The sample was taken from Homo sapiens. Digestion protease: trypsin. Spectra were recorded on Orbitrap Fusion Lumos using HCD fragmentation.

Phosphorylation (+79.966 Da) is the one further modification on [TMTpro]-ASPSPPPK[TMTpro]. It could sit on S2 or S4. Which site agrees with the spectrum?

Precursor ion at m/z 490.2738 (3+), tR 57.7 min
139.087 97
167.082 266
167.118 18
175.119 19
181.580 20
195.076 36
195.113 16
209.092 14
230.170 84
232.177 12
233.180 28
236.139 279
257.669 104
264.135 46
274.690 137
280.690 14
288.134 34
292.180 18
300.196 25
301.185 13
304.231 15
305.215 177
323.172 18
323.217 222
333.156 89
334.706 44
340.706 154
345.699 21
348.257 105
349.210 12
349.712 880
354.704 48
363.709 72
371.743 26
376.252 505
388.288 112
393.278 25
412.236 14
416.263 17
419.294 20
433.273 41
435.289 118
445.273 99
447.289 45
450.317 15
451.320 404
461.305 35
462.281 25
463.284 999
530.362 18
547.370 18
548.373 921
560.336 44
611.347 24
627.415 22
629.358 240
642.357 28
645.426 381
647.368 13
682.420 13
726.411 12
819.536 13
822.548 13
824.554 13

A fit to b2 at 463.284 and b3 at 560.336 is obtained with S4 and not with S2. Assigned site S4: [TMTpro]-ASPS[Phospho]PPPK[TMTpro].

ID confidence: near certain
Fragment assignments: y1 at 451.320 | y2 at 548.373 | y2++ at 274.690 | y3 at 645.426 | y3++ at 323.217 | y4++ at 371.743 | b1 at 376.252 | b2 at 463.284 | b3 at 560.336 | y2-H2O at 530.362 | y3-H2O at 627.415 | b2-H2O at 445.273 | b4-H3PO4 at 629.358 | b5-H3PO4 at 726.411 | a1 at 348.257 | a2 at 435.289 | PP-CO internal at 167.118 | PP internal at 195.113 | whole tag at 305.215